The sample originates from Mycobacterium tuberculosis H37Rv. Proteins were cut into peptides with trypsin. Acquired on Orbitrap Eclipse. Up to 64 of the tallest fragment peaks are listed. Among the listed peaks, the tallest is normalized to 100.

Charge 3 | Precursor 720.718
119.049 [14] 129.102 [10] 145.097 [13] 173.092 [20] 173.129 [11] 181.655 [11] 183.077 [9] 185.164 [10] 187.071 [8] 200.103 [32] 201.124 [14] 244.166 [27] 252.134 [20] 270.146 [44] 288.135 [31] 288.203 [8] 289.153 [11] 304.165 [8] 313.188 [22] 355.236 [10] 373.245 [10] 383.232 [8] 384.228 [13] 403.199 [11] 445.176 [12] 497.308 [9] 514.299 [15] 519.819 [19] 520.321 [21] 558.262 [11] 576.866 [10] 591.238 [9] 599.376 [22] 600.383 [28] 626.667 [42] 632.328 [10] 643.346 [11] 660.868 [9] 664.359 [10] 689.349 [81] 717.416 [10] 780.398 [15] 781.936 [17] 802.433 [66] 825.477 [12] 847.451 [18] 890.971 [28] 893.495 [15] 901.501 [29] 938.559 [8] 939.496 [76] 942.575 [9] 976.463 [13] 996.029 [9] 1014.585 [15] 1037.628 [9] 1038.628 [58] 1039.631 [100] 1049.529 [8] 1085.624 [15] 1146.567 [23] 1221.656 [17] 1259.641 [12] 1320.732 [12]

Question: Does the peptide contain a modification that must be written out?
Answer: Yes, carbamidomethylation on C8.

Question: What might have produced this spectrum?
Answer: AQILAGFC[Carbamidomethyl]DVALVIGADTTPK - secure

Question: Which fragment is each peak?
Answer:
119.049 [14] [n/a] 129.102 [10] [y1-H2O] 145.097 [13] [n/a] 173.092 [20] [n/a] 173.129 [11] [n/a] 181.655 [11] [n/a] 183.077 [9] [b2-NH3] 185.164 [10] [n/a] 187.071 [8] [n/a] 200.103 [32] [b2] 201.124 [14] [n/a] 244.166 [27] [y2] 252.134 [20] [n/a] 270.146 [44] [n/a] 288.135 [31] [n/a] 288.203 [8] [n/a] 289.153 [11] [n/a] 304.165 [8] [n/a] 313.188 [22] [b3] 355.236 [10] [int QIL] 373.245 [10] [n/a] 383.232 [8] [n/a] 384.228 [13] [n/a] 403.199 [11] [n/a] 445.176 [12] [n/a] 497.308 [9] [b5] 514.299 [15] [n/a] 519.819 [19] [n/a] 520.321 [21] [n/a] 558.262 [11] [n/a] 576.866 [10] [n/a] 591.238 [9] [n/a] 599.376 [22] [n/a] 600.383 [28] [n/a] 626.667 [42] [n/a] 632.328 [10] [y6] 643.346 [11] [n/a] 660.868 [9] [n/a] 664.359 [10] [n/a] 689.349 [81] [y7] 717.416 [10] [n/a] 780.398 [15] [n/a] 781.936 [17] [n/a] 802.433 [66] [y8] 825.477 [12] [n/a] 847.451 [18] [n/a] 890.971 [28] [n/a] 893.495 [15] [n/a] 901.501 [29] [y9] 938.559 [8] [n/a] 939.496 [76] [n/a] 942.575 [9] [n/a] 976.463 [13] [b9] 996.029 [9] [n/a] 1014.585 [15] [y10] 1037.628 [9] [n/a] 1038.628 [58] [n/a] 1039.631 [100] [n/a] 1049.529 [8] [n/a] 1085.624 [15] [y11] 1146.567 [23] [b11] 1221.656 [17] [n/a] 1259.641 [12] [b12] 1320.732 [12] [n/a]

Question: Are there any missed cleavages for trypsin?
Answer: It has none.